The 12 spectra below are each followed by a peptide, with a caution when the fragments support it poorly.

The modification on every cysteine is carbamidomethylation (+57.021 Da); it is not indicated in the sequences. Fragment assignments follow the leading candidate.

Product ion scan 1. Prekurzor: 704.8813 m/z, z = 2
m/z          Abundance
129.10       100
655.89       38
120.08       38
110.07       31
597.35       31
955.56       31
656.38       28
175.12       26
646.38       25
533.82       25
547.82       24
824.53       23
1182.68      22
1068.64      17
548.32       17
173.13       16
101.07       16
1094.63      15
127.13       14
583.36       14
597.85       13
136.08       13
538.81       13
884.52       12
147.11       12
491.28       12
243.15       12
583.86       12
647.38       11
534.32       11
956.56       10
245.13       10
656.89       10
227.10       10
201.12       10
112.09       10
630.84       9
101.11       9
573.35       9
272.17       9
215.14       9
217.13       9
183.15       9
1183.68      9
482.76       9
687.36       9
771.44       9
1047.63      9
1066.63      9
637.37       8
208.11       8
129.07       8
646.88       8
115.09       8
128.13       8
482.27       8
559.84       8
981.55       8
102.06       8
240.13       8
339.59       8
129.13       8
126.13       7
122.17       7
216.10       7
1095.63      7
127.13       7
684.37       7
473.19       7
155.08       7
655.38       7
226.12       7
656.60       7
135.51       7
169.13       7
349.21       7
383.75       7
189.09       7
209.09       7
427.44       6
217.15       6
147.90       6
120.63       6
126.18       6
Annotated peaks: 101.07 = a1; 215.14 = a2; 217.13 = y2; 226.12 = b2-17; 243.15 = b2; 427.44 = b4; 547.82 = b10-98^2; 583.86 = y10^2; 597.35 = b11-98^2; 655.89 = precursor-98^2; 684.37 = y6-98; 771.44 = y7-98; 884.52 = y8-98; 955.56 = y9-98; 956.56 = y9-98 M+1; 981.55 = b9-98; 1068.64 = y10-98; 1094.63 = b10-98; 1095.63 = b10-98 M+1; 1182.68 = y11-98; 1183.68 = y11-98 M+1
Suggested sequence: KNLALSRES(ph)LVV - 75%; KNLALS(ph)RESLVV - 20%
The site of the modification is ambiguous.

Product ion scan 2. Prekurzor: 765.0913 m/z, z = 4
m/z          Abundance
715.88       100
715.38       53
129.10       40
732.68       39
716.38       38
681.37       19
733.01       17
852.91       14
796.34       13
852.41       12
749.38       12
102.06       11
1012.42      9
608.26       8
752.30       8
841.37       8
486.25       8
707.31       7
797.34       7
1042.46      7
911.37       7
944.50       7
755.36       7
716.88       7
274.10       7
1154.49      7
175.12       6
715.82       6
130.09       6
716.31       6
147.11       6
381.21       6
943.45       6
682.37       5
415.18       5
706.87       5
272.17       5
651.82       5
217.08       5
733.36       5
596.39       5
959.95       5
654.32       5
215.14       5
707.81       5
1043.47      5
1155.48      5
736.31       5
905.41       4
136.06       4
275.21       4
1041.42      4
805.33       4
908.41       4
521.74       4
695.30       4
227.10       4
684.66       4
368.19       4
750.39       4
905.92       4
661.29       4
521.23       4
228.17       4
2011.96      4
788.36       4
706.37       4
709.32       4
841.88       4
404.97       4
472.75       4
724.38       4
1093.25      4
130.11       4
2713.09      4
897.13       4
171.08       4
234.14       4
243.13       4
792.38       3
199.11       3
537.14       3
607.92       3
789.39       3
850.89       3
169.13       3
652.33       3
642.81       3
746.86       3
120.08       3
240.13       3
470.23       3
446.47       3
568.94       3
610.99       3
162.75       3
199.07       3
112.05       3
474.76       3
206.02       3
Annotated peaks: no ion series assigned
Suggested sequence: no confident match

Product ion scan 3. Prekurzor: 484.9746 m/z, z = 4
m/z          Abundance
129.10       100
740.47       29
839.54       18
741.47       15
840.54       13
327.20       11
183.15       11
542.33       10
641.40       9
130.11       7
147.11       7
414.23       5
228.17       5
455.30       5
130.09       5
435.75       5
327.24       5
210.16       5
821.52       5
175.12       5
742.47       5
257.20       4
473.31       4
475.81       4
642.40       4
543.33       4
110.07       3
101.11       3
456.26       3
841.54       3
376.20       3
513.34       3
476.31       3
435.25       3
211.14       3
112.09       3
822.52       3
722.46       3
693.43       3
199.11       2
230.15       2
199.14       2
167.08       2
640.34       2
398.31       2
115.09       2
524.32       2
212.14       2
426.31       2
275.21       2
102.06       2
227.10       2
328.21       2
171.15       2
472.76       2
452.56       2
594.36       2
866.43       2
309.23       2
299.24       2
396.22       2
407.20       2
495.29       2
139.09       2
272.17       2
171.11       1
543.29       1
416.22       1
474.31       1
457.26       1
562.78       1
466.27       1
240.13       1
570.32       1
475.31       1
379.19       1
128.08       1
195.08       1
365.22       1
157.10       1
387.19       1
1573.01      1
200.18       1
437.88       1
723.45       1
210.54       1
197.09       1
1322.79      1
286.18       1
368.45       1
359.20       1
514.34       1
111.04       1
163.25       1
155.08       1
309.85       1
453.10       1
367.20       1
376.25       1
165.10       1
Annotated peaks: 101.11 = a1; 175.12 = y1; 199.11 = b2-17; 275.21 = a3; 398.31 = b4-18; 435.75 = y10^3; 455.30 = b5-18; 473.31 = b5; 474.31 = b5 M+1; 542.33 = y14-98^3; 693.43 = y5; 740.47 = b13-98^2
Suggested sequence: KSSIGCSTNT(ph)KWFGQR - 90%
Formula: C79H126N25O28PS | Monoisotopic mass: 1935.8662 Da | Precursor error: +1.6 ppm | Explained intensity: 17% | Stretches of unproven order: K1-G5, S7-K11, W12-Q15

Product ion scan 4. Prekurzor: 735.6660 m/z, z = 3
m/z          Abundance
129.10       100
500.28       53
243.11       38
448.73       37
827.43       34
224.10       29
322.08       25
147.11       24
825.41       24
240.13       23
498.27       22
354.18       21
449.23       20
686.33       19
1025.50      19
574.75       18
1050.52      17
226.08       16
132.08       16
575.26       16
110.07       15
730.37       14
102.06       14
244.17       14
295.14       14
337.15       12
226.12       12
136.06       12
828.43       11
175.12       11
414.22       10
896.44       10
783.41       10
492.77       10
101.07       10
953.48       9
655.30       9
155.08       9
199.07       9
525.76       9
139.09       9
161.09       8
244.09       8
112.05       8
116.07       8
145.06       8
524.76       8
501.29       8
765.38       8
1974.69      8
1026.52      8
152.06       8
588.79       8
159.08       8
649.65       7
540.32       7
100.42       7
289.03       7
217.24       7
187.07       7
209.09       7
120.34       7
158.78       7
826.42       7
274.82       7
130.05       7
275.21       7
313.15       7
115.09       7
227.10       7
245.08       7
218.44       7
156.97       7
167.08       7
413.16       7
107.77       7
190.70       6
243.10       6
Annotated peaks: no ion series assigned
Suggested sequence: unknown

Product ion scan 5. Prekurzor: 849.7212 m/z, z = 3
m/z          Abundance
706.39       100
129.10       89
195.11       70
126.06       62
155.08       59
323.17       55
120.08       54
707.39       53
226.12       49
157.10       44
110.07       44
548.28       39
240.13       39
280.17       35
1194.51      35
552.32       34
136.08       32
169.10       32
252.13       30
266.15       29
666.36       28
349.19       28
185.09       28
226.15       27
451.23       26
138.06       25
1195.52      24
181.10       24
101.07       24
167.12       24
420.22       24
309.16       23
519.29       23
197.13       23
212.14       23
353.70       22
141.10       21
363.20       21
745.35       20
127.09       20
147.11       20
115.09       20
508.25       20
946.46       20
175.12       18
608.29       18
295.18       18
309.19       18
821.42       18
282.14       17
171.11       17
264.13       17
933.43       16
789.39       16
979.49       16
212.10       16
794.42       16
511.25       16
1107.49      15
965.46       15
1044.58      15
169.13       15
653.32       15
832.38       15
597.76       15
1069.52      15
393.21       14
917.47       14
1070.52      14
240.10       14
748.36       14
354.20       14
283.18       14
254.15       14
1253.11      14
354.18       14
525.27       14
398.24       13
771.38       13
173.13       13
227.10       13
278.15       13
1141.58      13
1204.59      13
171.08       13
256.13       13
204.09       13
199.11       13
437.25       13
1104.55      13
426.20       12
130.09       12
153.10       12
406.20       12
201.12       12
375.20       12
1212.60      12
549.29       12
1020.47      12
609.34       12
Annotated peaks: no ion series assigned
Suggested sequence: unknown

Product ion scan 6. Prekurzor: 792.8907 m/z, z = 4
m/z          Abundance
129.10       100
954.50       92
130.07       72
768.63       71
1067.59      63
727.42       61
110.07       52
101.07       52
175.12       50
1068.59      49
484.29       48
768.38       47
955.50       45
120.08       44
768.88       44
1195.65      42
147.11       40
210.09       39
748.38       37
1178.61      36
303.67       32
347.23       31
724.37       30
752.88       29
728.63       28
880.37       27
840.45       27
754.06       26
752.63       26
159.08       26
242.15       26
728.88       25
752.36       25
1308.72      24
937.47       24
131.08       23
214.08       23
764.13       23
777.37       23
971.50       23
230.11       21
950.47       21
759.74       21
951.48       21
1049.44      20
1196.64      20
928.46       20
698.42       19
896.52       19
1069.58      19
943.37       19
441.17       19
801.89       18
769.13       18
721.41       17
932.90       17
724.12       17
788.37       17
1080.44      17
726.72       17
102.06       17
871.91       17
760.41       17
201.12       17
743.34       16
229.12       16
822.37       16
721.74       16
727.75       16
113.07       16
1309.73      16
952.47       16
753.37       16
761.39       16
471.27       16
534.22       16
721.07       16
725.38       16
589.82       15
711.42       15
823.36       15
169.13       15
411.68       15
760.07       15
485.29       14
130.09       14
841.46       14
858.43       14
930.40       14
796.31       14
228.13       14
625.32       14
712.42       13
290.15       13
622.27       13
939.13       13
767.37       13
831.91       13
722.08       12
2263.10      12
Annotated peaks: no ion series assigned
Suggested sequence: unknown

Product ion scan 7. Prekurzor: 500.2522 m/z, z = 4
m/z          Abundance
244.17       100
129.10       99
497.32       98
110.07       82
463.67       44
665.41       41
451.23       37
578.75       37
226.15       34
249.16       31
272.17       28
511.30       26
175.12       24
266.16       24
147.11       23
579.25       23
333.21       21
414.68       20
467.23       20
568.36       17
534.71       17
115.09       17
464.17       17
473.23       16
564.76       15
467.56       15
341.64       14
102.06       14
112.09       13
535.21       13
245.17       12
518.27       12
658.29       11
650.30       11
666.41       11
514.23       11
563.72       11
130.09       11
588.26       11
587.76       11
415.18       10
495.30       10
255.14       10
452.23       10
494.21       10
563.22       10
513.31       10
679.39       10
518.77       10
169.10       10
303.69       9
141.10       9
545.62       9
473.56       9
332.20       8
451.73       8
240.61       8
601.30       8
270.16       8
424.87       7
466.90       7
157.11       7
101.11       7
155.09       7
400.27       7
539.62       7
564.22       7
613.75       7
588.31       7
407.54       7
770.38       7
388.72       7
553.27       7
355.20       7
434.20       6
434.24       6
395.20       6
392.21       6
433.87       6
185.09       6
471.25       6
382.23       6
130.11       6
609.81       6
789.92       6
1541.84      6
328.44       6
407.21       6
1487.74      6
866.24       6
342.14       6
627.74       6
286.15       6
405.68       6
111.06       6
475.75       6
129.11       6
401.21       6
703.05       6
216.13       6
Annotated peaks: no ion series assigned
Suggested sequence: unassigned

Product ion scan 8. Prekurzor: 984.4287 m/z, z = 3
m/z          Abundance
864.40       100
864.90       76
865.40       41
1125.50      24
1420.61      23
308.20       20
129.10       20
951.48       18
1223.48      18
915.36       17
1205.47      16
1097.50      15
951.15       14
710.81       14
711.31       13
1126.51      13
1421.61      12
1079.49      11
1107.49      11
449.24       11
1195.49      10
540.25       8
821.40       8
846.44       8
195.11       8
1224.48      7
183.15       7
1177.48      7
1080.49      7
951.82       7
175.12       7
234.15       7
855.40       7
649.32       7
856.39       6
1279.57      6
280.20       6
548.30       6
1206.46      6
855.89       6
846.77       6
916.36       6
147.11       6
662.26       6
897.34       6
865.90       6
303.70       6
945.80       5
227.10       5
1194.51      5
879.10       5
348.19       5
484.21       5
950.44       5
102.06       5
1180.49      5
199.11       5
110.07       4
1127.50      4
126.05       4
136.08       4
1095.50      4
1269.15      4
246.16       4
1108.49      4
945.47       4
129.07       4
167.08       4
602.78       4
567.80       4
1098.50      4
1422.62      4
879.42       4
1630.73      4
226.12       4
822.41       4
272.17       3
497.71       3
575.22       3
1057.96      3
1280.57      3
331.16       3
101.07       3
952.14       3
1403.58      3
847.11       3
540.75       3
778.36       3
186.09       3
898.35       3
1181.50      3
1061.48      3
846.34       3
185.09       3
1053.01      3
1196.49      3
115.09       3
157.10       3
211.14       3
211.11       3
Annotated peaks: no ion series assigned
Suggested sequence: no peptide assigned

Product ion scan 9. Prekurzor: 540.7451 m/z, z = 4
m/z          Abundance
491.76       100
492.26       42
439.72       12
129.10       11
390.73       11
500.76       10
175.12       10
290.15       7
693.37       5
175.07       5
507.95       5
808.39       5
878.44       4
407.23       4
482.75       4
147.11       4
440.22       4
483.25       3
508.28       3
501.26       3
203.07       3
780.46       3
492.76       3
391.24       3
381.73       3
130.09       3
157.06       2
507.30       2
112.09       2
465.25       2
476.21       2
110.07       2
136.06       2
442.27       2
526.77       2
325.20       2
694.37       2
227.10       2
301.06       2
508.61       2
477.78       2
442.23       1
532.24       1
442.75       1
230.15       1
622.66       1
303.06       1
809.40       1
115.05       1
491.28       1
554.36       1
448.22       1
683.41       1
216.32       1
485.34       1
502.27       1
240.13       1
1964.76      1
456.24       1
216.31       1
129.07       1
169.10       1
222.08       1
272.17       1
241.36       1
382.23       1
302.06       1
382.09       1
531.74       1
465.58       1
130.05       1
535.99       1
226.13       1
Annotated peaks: no ion series assigned
Suggested sequence: not identified

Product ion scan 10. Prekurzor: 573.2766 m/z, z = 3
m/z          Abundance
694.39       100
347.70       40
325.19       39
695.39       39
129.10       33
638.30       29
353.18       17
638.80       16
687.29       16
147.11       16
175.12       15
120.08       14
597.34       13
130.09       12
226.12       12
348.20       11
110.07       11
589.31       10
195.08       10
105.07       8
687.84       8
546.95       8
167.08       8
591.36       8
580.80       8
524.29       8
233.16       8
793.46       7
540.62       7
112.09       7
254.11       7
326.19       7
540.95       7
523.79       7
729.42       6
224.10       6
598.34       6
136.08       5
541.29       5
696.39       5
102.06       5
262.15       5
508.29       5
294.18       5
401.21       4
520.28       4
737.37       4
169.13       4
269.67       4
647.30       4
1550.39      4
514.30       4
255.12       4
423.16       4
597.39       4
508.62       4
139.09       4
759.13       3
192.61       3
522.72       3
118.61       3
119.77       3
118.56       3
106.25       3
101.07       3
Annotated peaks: no ion series assigned
Suggested sequence: unidentified

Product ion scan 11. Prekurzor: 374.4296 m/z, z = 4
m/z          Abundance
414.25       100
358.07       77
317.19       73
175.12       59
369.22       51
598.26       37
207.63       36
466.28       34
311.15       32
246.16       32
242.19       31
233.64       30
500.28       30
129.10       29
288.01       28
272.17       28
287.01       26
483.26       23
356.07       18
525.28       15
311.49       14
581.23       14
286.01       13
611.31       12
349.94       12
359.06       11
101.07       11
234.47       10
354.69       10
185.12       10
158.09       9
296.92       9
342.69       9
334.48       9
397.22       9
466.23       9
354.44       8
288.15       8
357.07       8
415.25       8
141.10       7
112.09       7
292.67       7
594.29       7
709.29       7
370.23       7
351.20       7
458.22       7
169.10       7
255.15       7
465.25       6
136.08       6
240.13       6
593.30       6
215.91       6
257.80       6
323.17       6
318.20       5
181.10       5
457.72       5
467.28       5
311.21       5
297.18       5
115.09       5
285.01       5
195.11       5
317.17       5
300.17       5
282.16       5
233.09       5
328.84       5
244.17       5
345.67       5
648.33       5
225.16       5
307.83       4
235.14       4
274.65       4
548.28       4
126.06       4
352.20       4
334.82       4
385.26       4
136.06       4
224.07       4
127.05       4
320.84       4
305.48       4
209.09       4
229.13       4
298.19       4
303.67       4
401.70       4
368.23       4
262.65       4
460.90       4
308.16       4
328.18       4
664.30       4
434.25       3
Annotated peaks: 101.07 = a1; 158.09 = y1-17; 175.12 = y1; 185.12 = y3^2; 242.19 = y4^2; 272.17 = y2; 334.48 = y6^2; 369.22 = y3; 370.23 = y3 M+1; 414.25 = b6^2; 466.23 = y4-17; 483.26 = y4; 581.23 = b4-18
Suggested sequence: KNY(ph)LPMQGNPPR - 85%; anything else - 15%
Formula: C62H100N19O20PS | Monoisotopic mass: 1493.6850 Da | Precursor error: +2.8 ppm | Explained intensity: 28% | Stretches of unproven order: K1-M6, Q7-G8

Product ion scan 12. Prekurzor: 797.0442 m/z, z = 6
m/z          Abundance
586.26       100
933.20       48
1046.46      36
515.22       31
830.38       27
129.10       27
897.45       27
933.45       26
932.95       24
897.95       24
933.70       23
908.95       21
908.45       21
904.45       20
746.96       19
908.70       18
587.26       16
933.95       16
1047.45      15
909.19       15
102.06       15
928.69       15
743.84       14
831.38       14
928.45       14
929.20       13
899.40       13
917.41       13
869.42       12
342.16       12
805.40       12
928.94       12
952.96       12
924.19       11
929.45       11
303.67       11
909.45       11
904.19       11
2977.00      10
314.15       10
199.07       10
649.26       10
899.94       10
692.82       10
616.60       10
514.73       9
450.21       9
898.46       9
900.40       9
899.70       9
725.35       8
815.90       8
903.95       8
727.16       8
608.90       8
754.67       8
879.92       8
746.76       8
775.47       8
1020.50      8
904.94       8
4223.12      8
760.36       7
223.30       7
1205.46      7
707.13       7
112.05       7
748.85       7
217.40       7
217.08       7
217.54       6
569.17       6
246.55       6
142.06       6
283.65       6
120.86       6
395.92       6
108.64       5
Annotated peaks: no ion series assigned
Suggested sequence: unknown

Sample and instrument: Sample: Homo sapiens. Spectrometer: Q Exactive HF. The fragment scans are low resolution (about ±0.5 m/z).